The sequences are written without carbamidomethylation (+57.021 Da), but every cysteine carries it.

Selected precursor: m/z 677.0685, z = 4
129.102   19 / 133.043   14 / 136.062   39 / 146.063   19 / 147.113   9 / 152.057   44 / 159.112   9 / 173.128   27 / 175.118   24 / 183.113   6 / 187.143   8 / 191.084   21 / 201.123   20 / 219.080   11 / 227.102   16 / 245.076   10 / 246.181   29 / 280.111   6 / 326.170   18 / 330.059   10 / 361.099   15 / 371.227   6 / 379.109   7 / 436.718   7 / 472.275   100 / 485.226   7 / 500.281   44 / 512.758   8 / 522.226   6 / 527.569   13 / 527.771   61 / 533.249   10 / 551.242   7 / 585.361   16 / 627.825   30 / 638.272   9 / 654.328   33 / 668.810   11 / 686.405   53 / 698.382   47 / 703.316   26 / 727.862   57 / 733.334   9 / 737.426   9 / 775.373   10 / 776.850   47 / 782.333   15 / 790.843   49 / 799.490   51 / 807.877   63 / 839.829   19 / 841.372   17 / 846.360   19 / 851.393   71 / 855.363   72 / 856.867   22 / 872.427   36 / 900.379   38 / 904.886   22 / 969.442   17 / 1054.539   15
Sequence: KALSSLHGDDQDS[+79.9663]EDEVLTIPEVK - 45%; KALS[+79.9663]SLHGDDQDSEDEVLTIPEVK - 25%; KALSS[+79.9663]LHGDDQDSEDEVLTIPEVK - 25%
The fragments leave the site open.
Protein match: Cation-independent mannose-6-phosphate receptor (IGF2R, P11717)
Taxon: Homo sapiens
Neutral mass: 2704.245 Da
Explained peaks under the best match:
| m/z | ion |
|---|---|
| 147.113 | y1 +K |
| 246.181 | y2 +V |
| 472.275 | y4 +PE |
| 585.361 | y5 +I |
| 686.405 | y6 +T |
| 799.490 | y7 +L |
| 841.372 | y14^2 |
| 737.426 | b7 |
| 512.758 | b10^2 +GDD |
| 839.829 | b15^2 |
| 129.102 | y1-H2O |
| 627.825 | y11-NH3^2 |
| 183.113 | b2-NH3 |
| 668.810 | b13-H3PO4^2 |
| 733.334 | b14-H3PO4^2 |
| 790.843 | b15-H3PO4^2 |
| 855.363 | b16-H3PO4^2 |
| 904.886 | b17-H3PO4^2 |
| 326.170 | internal-PEV |

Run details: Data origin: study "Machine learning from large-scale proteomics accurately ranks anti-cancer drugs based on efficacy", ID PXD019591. The sample was taken from Homo sapiens. Experimental condition: material: cancer cell line. Proteolysis was carried out with trypsin. Instrument used: Q Exactive Plus.